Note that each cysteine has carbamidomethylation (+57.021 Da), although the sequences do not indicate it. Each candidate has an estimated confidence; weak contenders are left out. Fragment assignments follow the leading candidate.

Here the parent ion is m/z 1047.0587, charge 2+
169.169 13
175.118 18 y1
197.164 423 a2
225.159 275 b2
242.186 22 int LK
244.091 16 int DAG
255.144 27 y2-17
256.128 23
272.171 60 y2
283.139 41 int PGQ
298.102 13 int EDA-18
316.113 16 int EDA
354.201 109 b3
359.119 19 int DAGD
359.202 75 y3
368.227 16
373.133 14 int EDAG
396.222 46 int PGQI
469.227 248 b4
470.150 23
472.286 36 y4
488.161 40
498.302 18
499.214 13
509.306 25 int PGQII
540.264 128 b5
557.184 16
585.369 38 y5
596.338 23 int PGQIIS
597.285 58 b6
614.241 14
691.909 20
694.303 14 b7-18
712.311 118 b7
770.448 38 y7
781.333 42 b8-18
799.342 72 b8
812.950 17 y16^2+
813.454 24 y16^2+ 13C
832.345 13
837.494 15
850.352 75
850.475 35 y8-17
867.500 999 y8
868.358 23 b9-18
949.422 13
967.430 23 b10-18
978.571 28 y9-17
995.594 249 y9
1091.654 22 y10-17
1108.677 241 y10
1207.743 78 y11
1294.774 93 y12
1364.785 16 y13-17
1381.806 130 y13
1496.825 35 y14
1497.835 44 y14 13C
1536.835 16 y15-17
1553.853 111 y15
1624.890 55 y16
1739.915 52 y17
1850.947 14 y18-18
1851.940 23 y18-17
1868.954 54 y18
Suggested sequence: (+26.02)-VVEDAGDSSVLKPGQIISPR (confidence 85%)
Calculated mass: 2092.1164 Da
Matched intensity: 93%
Backbone bonds with an ion: 17 of 19
Source protein: DNA-directed RNA polymerase subunit beta' (rpoC, A5FIJ4)
Protein positions: 1303-1322
Organism: Flavobacterium johnsoniae
Observed mass: 2092.103 Da

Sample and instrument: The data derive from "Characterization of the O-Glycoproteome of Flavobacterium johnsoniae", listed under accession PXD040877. Origin (species): Flavobacterium johnsoniae UW101. The sample was digested using trypsin. Spectra were acquired on Orbitrap Fusion Lumos.